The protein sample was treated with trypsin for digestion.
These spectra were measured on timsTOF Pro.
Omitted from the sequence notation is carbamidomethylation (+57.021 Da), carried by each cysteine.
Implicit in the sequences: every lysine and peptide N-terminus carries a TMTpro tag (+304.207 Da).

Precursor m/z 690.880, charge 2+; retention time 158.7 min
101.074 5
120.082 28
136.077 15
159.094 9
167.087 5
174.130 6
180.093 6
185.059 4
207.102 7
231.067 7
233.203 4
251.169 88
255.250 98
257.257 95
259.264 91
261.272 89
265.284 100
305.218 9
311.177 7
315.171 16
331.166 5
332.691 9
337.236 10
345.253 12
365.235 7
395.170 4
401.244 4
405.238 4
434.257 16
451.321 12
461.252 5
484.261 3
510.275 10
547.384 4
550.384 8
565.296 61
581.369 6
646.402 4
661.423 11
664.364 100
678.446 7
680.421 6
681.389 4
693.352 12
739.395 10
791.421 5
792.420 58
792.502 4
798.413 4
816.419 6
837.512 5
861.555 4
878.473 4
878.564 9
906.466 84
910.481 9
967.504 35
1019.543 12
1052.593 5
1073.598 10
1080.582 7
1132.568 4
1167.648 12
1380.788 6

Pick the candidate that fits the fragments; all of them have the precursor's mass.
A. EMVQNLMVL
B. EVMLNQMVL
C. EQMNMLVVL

Chosen: A (EMVQNLMVL). Matched b and y fragment ions: 6 for A, 3 for B and 2 for C.

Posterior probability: 95%
Ion assignments:
- 434.257: b1
- 565.296: b2
- 664.364: b3
- 792.420: b4
- 878.473: a5
- 906.466: b5
- 1019.543: b6
- 1132.568: b7-H2O